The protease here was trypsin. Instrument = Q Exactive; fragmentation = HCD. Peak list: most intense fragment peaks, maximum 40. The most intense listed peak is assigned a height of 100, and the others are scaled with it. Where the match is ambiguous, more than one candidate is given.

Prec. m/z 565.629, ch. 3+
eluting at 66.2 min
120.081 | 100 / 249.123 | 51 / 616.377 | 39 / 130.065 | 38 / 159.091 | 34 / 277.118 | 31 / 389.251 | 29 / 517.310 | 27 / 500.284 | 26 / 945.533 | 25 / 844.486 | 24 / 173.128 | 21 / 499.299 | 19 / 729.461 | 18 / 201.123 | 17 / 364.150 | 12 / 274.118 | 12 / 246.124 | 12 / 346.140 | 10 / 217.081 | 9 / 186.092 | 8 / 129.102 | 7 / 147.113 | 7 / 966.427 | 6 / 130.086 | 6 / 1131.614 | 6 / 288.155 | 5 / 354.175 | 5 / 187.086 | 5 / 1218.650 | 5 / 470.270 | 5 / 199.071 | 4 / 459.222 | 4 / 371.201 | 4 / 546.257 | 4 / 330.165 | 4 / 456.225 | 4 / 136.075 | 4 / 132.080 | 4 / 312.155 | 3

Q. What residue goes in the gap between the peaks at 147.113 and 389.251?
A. The separation is 242.138, consistent with lysine (K) with a diglycine remnant of ubiquitin at residue mass 242.138.

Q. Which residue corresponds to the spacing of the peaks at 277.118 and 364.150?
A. The residue matching the gap of 87.032 is serine (S), residue mass 87.032.

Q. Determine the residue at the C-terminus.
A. That is lysine (K).

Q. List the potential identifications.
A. FESLSWTDLVQK(+114.04)K (confidence 99%)

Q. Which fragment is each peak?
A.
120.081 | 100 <immonium F> / 249.123 | 51 <a(2)> / 616.377 | 39 <y(4)> / 130.065 | 38 <?> / 159.091 | 34 <immonium W> / 277.118 | 31 <b(2)> / 389.251 | 29 <y(2)> / 517.310 | 27 <y(3)> / 500.284 | 26 <y(3)-NH3> / 945.533 | 25 <y(7)> / 844.486 | 24 <y(6)> / 173.128 | 21 <internal-SL-CO> / 499.299 | 19 <y(3)-H2O> / 729.461 | 18 <y(5)> / 201.123 | 17 <internal-SL> / 364.150 | 12 <b(3)> / 274.118 | 12 <internal-SW> / 246.124 | 12 <internal-SW-CO> / 346.140 | 10 <b(3)-H2O> / 217.081 | 9 <internal-ES> / 186.092 | 8 <?> / 129.102 | 7 <y(1)-H2O> / 147.113 | 7 <y(1)> / 966.427 | 6 <b(8)> / 130.086 | 6 <y(1)-NH3> / 1131.614 | 6 <y(8)> / 288.155 | 5 <internal-SLS> / 354.175 | 5 <?> / 187.086 | 5 <?> / 1218.650 | 5 <y(9)> / 470.270 | 5 <internal-VQK(+114.04)> / 199.071 | 4 <internal-ES-H2O> / 459.222 | 4 <b(4)-H2O> / 371.201 | 4 <internal-QK(+114.04)> / 546.257 | 4 <b(5)-H2O> / 330.165 | 4 <internal-ESL> / 456.225 | 4 <?> / 136.075 | 4 <?> / 132.080 | 4 <?> / 312.155 | 3 <internal-ESL-H2O>

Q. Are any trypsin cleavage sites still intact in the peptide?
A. It has none.